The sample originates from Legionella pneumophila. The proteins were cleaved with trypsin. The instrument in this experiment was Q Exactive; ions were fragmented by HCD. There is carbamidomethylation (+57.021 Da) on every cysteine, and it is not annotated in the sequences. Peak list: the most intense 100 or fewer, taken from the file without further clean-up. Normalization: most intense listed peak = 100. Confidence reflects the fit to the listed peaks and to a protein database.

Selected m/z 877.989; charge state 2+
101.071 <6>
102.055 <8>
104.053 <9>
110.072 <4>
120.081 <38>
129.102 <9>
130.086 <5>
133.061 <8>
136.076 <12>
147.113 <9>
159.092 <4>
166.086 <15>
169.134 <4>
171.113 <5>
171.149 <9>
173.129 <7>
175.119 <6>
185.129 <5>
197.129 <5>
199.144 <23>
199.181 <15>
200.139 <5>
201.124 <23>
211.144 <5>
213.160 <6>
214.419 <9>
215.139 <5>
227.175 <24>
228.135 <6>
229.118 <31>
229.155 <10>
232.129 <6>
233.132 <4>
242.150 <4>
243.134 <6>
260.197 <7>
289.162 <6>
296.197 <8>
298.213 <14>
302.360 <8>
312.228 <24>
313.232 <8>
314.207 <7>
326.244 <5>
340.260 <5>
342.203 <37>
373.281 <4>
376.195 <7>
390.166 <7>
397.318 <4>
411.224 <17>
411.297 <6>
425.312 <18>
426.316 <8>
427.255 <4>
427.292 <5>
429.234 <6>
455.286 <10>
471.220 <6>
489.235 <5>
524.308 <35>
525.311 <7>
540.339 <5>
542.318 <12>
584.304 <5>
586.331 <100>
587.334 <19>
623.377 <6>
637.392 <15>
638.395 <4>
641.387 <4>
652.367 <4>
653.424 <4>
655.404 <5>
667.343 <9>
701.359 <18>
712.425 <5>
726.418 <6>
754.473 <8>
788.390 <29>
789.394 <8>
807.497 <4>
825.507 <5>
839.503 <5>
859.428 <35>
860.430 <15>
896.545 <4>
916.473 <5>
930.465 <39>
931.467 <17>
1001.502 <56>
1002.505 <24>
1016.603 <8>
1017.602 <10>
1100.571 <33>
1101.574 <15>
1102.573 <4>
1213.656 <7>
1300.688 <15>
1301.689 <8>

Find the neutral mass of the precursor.
M = (m/z − 1.00728) × 2 = 1753.963 Da.

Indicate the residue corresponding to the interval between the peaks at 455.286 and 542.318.
The interval measures 87.032 and matches serine (S), residue mass 87.032.

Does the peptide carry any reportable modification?
Nope.

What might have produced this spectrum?
  DILLSLVAAASDPISGGR: 99%

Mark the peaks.
175.12 y1; 289.16 y3; 376.20 y4; 586.33 y6; 701.36 y7; 788.39 y8; 859.43 y9; 930.47 y10; 1001.50 y11; 1100.57 y12; 1213.66 y13; 1300.69 y14; 229.12 b2; 342.20 b3; 455.29 b4; 542.32 b5; 655.40 b6; 754.47 b7; 825.51 b8; 896.55 b9; 524.31 b5-H2O; 637.39 b6-H2O; 807.50 b8-H2O; 201.12 a2; 314.21 a3; 427.29 a4; 171.11 internal VA; 199.18 internal IL-CO; 211.14 internal PI; 213.16 internal LV; 227.18 internal IL; 242.15 internal VAA; 340.26 internal ILL; 525.31 b5-H2O M+1; 587.33 y6 M+1; 638.40 b6-H2O M+1; 789.39 y8 M+1; 860.43 y9 M+1; 931.47 y10 M+1; 1002.51 y11 M+1; 1101.57 y12 M+1; 1102.57 y12 M+2; 1301.69 y14 M+1

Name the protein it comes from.
3-methyl-2-oxobutanoate dehydrogenase (2-methylpropanoyl-transferring) (JBJ86_00385, A0A2S6F2U4), residues 127 to 144; the same sequence is also encoded elsewhere (other genes: 3).

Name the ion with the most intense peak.
The identity of the m/z 586.331 peak is y6: the last 6 residues (PISGGR), charge 1+.

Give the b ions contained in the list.
b2, b3, b4, b5, b6, b7, b8 and b9.

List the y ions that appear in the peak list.
y1, y3, y4, y6, y7, y8, y9, y10, y11, y12, y13 and y14.